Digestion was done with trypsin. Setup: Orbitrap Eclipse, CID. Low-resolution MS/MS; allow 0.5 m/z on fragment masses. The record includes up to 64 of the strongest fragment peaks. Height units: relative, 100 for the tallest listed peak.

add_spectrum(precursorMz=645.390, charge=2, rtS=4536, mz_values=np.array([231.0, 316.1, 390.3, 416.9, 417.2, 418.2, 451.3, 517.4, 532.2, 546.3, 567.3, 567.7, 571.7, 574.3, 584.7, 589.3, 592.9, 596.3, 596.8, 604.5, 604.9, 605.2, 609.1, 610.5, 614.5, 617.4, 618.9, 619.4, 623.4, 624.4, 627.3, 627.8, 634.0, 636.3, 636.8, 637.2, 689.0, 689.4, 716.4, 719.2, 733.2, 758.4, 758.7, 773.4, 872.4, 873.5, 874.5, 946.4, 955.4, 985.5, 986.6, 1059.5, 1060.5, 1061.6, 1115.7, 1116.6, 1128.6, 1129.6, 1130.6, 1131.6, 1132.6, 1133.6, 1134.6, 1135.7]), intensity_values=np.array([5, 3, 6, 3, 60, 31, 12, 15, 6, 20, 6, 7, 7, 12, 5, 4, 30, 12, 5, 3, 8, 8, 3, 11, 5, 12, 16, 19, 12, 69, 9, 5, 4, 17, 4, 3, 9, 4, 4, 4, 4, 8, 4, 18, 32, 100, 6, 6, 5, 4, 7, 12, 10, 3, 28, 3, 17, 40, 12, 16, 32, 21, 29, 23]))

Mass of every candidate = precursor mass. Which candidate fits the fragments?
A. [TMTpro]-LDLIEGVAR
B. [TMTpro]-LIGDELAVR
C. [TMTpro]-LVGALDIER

Answer C: [TMTpro]-LVGALDIER.

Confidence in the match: high
Assignments:
a1: 390.3
y3: 417.2
b2: 517.4
y4: 532.2
a3: 546.3
b3: 574.3
a4: 617.4
y5-H2O or b4-H2O: 627.3
precursor-H2O++: 636.3
y6: 716.4
b5: 758.4
y7: 773.4
y8: 872.4
b6: 873.5
b6 iso1: 874.5
b7: 986.6
b8: 1115.7
b8 iso1: 1116.6